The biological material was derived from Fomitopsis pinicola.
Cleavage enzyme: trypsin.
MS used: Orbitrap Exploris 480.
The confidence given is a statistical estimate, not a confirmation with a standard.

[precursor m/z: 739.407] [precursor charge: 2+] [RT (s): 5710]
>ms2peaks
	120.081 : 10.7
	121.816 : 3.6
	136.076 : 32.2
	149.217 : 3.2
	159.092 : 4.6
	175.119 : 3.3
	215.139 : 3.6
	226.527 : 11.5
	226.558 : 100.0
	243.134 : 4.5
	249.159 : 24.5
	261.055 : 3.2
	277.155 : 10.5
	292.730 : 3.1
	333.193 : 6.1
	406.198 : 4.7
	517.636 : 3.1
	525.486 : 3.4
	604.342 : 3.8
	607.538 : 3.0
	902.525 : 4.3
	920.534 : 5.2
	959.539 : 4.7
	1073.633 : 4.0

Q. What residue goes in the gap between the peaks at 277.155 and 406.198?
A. Observed difference: 129.043. Matching residue: glutamate (E). Residue mass: 129.043.

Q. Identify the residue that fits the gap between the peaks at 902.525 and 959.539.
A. gap=57.014; residue=glycine (G); residue mass=57.021

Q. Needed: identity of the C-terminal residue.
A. Lysine, i.e. K.

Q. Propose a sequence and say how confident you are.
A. YLELGNAISAIWK
P(correct): 0.99
Also possible: none

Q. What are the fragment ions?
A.
136.08,immonium Y
159.09,immonium W
249.16,a2
277.16,b2
333.19,y2
406.20,b3
604.34,y5
902.53,y8
959.54,y9